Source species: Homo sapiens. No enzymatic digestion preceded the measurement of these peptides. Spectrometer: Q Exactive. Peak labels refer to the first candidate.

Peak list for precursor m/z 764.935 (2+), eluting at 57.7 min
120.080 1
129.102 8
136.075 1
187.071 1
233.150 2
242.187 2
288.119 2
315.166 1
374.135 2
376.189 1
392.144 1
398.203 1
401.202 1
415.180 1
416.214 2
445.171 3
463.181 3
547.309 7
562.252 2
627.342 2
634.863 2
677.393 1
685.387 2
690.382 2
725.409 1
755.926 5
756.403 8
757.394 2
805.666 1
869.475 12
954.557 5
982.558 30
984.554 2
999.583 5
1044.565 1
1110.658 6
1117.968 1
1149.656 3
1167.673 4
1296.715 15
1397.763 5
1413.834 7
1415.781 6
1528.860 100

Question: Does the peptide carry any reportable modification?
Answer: No modification to report.

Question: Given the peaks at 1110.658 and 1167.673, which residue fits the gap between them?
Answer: The difference is 57.015, which corresponds to glycine (G), residue mass 57.021.

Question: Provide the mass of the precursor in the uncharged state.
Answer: Subtract 1.00728 from the m/z and multiply the result by 2: 1527.855 Da.

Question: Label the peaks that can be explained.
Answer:
ion	m/z
y2 +TI	233.150
y5 +KGE	547.309
y12	1413.834
b5	627.342
b7 +EL	869.475
b8 +L	982.558
b9 +K	1110.658
b10 +G	1167.673
b11 +E	1296.715
b12 +T	1397.763
y4-H2O	401.202
b10-H2O	1149.656
b12-H2O^2	690.382
a8	954.557
precursor-H2O^2	755.926
precursor	1528.860
int. GE	187.071
int. LK	242.187
int. GET	288.119
int. KGE	315.166
int. KGET	416.214

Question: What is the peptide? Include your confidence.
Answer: DRLEIELLKGETI
Confidence in the match: 99%

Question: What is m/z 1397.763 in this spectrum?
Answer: m/z 1397.763 is identified as b12, representing the first 12 residues (DRLEIELLKGET), charge 1+.

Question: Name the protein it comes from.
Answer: Vascular cell adhesion protein 1 (VCAM1, P19320), residues 434 to 446.